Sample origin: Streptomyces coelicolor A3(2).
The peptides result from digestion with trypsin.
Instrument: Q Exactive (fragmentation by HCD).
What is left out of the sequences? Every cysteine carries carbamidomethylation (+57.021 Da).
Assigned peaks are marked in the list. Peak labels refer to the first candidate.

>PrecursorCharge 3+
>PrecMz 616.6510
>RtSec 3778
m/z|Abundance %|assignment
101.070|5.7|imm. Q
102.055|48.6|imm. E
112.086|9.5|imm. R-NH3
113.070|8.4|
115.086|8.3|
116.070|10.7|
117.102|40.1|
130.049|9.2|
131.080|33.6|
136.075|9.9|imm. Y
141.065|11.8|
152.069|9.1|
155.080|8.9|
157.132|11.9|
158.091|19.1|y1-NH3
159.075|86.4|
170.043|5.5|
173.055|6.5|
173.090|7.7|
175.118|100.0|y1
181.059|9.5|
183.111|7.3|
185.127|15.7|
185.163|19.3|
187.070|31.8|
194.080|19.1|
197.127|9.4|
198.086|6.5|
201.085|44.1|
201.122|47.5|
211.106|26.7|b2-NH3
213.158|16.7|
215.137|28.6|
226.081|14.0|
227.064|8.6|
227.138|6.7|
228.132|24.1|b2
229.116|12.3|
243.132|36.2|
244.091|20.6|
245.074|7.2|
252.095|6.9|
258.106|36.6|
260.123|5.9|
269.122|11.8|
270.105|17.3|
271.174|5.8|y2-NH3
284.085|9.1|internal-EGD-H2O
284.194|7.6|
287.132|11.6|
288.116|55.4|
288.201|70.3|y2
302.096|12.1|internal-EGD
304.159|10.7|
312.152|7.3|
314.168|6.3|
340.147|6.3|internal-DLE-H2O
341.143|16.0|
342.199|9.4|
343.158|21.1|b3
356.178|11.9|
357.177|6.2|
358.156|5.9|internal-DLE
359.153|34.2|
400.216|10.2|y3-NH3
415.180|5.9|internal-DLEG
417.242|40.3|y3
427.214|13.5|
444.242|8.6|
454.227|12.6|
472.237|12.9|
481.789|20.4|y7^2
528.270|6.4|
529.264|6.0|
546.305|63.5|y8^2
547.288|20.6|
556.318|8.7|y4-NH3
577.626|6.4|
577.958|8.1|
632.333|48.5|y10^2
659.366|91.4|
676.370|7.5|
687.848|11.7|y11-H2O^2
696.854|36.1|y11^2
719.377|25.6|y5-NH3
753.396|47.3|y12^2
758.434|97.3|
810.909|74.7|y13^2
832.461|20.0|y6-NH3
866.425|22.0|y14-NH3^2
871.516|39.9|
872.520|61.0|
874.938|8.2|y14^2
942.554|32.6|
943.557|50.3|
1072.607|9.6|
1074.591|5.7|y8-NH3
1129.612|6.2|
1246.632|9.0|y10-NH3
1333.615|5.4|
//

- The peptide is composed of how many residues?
  The peptide is 15 residues long.

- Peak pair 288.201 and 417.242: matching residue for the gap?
  A residue mass of 129.043, that of glutamate (E), matches the observed gap of 129.041.

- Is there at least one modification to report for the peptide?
  No modifications to list.

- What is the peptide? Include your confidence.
  VQDLEGDELLYRELR
Reliability: 99%
Probably co-isolated: TGEALVIELER [z=2] - b2 at 159.075, b3 at 288.116, y2 at 304.159, b4 at 359.153, b5 at 472.237, y5 at 659.366, y6 at 758.434, y7 at 871.516, y8 at 942.554